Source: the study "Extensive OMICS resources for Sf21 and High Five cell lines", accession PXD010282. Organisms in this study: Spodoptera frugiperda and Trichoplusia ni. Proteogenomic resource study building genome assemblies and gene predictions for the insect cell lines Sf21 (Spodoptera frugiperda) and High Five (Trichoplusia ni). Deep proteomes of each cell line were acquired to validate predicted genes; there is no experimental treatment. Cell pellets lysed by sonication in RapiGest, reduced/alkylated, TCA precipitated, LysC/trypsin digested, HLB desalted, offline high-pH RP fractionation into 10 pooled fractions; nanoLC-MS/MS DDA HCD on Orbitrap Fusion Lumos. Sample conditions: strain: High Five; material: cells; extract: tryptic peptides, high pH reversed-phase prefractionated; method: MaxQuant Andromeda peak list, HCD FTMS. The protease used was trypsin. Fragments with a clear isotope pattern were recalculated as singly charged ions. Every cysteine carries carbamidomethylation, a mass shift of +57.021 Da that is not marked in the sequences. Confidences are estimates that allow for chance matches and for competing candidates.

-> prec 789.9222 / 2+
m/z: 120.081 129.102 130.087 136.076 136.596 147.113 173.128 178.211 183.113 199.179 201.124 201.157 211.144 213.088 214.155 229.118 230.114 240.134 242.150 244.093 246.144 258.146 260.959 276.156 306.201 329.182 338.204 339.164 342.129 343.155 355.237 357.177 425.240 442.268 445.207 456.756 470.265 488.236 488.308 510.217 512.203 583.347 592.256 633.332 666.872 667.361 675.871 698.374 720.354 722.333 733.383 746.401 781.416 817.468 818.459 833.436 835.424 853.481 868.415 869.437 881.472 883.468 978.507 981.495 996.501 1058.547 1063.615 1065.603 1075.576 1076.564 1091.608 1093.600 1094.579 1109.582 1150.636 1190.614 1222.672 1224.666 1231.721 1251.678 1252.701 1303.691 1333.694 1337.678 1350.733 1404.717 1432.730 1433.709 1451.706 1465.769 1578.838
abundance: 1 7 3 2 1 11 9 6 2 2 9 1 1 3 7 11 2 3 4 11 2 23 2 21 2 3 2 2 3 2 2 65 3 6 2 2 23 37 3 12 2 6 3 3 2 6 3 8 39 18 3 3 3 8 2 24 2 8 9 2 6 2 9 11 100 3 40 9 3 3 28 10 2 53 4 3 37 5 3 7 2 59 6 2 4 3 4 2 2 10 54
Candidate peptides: unknown